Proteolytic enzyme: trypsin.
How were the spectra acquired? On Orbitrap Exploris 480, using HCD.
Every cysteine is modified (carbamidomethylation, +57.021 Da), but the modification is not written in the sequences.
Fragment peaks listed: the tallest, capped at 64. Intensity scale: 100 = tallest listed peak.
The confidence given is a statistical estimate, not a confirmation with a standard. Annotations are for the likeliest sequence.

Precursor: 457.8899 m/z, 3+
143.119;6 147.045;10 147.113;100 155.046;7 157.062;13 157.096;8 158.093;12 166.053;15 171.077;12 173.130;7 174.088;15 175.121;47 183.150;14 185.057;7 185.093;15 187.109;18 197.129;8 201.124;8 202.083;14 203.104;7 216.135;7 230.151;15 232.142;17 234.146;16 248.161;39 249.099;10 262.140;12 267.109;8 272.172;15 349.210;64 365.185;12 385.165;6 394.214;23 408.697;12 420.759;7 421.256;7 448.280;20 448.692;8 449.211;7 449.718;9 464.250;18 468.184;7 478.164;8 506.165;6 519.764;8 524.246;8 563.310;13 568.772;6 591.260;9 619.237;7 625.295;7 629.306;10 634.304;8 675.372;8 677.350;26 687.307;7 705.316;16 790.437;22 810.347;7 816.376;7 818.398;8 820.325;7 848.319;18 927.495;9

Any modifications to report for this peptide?
No, nothing to report.

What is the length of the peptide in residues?
12 residues in total.

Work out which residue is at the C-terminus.
K = lysine.

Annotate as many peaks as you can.
y(1) at 147.113, y(2) at 248.161, y(3) at 349.210, y(4) at 448.280, y(5) at 563.310, y(6) at 677.350, y(7) at 790.437, y(8) at 927.495, y(8)(2+) at 464.250, y(11)(2+) at 629.306, b(2) at 202.083, y(2)-H2O at 230.151, y(9)-H2O(2+) at 519.764, b(2)-NH3 at 185.057, a(2) at 174.088, internal VT-CO at 173.130, internal TT-H2O at 185.093, internal VT at 201.124, internal TT at 203.104, internal EH-H2O at 249.099, internal EH at 267.109, internal SNEH at 468.184

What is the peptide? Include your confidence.
NSNEHLNDVTTK
P(correct): 99%

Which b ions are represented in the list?
b2.